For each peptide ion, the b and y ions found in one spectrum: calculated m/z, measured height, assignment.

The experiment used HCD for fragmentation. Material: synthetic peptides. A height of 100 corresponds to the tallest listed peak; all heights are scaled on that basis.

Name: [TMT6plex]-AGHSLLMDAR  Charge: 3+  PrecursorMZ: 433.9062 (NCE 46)
BEGIN PEAKS
mz 175.1190 | abundance 35 | ion y_1
mz 246.1561 | abundance 84 | ion y_2
mz 248.1475 | abundance 33 | ion b_3++
mz 291.6635 | abundance 14 | ion b_4++
mz 301.2073 | abundance 33 | ion b_1
mz 358.2288 | abundance 100 | ion b_2
mz 361.1830 | abundance 4 | ion y_3
mz 492.2235 | abundance 4 | ion y_4
mz 495.2877 | abundance 18 | ion b_3
mz 582.3197 | abundance 6 | ion b_4
mz 605.3076 | abundance 6 | ion y_5
mz 718.3916 | abundance 1 | ion y_6
mz 805.4236 | abundance 1 | ion y_7
END PEAKS

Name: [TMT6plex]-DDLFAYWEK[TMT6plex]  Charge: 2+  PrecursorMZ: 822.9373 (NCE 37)
BEGIN PEAKS
mz 345.1971 | abundance 22 | ion b_1
mz 376.2757 | abundance 45 | ion y_1
mz 460.2241 | abundance 100 | ion b_2
mz 505.3183 | abundance 30 | ion y_2
mz 573.3082 | abundance 39 | ion b_3
mz 691.3976 | abundance 40 | ion y_3
mz 720.3766 | abundance 50 | ion b_4
mz 791.4137 | abundance 60 | ion b_5
mz 854.4610 | abundance 32 | ion y_4
mz 925.4981 | abundance 27 | ion y_5
mz 954.4770 | abundance 41 | ion b_6
mz 1072.5665 | abundance 17 | ion y_6
mz 1140.5563 | abundance 11 | ion b_7
mz 1185.6505 | abundance 15 | ion y_7
mz 1269.5989 | abundance 11 | ion b_8
mz 1300.6775 | abundance 6 | ion y_8
END PEAKS

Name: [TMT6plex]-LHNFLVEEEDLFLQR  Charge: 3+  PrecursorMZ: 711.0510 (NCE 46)
BEGIN PEAKS
mz 175.1190 | abundance 18 | ion y_1
mz 240.6602 | abundance 33 | ion b_2++
mz 297.6817 | abundance 100 | ion b_3++
mz 303.1775 | abundance 6 | ion y_2
mz 343.2543 | abundance 31 | ion b_1
mz 371.2159 | abundance 21 | ion b_4++
mz 416.2616 | abundance 6 | ion y_3
mz 427.7579 | abundance 2 | ion b_5++
mz 480.3132 | abundance 67 | ion b_2
mz 563.3300 | abundance 8 | ion y_4
mz 594.3561 | abundance 34 | ion b_3
mz 676.4141 | abundance 18 | ion y_5
mz 741.4245 | abundance 10 | ion b_4
mz 791.4410 | abundance 5 | ion y_6
mz 854.5086 | abundance 3 | ion b_5
mz 920.4836 | abundance 4 | ion y_7
mz 1049.5262 | abundance 4 | ion y_8
mz 1178.5688 | abundance 3 | ion y_9
mz 1277.6372 | abundance 2 | ion y_10
END PEAKS

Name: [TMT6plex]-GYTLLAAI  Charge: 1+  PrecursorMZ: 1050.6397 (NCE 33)
BEGIN PEAKS
mz 287.1917 | abundance 10 | ion b_1
mz 450.2550 | abundance 25 | ion b_2
mz 551.3027 | abundance 61 | ion b_3
mz 664.3867 | abundance 96 | ion b_4
mz 777.4708 | abundance 100 | ion b_5
mz 848.5079 | abundance 75 | ion b_6
mz 919.5450 | abundance 34 | ion b_7
END PEAKS

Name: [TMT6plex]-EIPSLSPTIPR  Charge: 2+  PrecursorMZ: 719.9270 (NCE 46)
BEGIN PEAKS
mz 175.1190 | abundance 19 | ion y_1
mz 272.1717 | abundance 25 | ion y_2
mz 359.2128 | abundance 100 | ion b_1
mz 385.2558 | abundance 4 | ion y_3
mz 472.2969 | abundance 42 | ion b_2
mz 569.3496 | abundance 4 | ion b_3
mz 583.3562 | abundance 8 | ion y_5
mz 656.3817 | abundance 20 | ion b_4
mz 670.3882 | abundance 5 | ion y_6
mz 769.4657 | abundance 11 | ion b_5
mz 783.4723 | abundance 1 | ion y_7
mz 856.4977 | abundance 10 | ion b_6
mz 870.5043 | abundance 3 | ion y_8
mz 967.5571 | abundance 16 | ion y_9
mz 1054.5981 | abundance 1 | ion b_8
mz 1080.6411 | abundance 4 | ion y_10
END PEAKS

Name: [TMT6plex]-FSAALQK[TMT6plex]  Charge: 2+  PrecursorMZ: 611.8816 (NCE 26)
BEGIN PEAKS
mz 376.2757 | abundance 76 | ion y_1
mz 377.2386 | abundance 72 | ion b_1
mz 464.2707 | abundance 35 | ion b_2
mz 504.3343 | abundance 54 | ion y_2
mz 535.3077 | abundance 41 | ion b_3
mz 606.3448 | abundance 57 | ion b_4
mz 617.4184 | abundance 43 | ion y_3
mz 688.4555 | abundance 50 | ion y_4
mz 719.4290 | abundance 50 | ion b_5
mz 759.4926 | abundance 34 | ion y_5
mz 846.5247 | abundance 100 | ion y_6
mz 847.4875 | abundance 66 | ion b_6
END PEAKS